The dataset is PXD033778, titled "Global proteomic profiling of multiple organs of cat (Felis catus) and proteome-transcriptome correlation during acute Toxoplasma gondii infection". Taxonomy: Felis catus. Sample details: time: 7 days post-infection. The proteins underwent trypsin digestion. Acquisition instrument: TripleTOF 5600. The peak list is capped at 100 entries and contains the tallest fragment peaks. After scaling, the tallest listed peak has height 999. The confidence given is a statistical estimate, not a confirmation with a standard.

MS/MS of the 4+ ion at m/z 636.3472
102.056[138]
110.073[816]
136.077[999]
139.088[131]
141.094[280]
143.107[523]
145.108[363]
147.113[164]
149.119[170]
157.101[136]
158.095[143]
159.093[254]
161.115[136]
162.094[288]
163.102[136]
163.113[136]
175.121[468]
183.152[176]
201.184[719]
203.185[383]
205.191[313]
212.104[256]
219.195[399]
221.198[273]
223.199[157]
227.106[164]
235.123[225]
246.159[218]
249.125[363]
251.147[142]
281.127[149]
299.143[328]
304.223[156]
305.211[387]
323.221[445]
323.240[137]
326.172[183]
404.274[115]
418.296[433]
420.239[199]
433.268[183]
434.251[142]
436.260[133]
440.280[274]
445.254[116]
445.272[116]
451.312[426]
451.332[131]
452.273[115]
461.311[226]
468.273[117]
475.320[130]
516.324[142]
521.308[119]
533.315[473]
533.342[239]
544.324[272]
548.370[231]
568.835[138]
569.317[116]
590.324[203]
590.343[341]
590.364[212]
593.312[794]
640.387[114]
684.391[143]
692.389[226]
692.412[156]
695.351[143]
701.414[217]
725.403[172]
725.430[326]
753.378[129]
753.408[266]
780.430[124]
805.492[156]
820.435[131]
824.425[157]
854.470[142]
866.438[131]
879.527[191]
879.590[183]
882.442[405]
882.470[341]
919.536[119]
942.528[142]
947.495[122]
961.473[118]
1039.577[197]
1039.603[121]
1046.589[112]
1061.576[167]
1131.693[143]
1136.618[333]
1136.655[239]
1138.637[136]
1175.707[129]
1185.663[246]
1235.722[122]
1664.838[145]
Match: [iTRAQ8plex]-LDGYELPNSLPPHLVPPSHR
Chance of being right: 0.99
Also possible: none found
Elemental formula: C109[13C]7H180N31[15N]O32 | Calculated monoisotopic mass: 2541.3647 Da | Precursor mass error: -2.0 ppm | Intensity explained: 30% | Bonds covered: 11 of 19 | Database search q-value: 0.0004 | Observed mass: 2541.360 Da | Residues the ladder does not order: L6-L10, H13-L14, P16-H19
Fragment annotation: 136.077 -> imm(Y), 110.073 -> imm(H), 593.312 -> y5, 533.315 -> b2, 175.121 -> y1, 418.296 -> b1, 882.442 -> b5, 305.211 -> cleaved tag, 590.343 -> b3, 1136.618 -> y10, 544.324 -> int. PPHLV, 753.408 -> b4, 692.389 -> y6, 1039.577 -> y9, 158.095 -> y1-17, 942.528 -> y8, 102.056 -> imm(E), 445.254 -> int. LPPH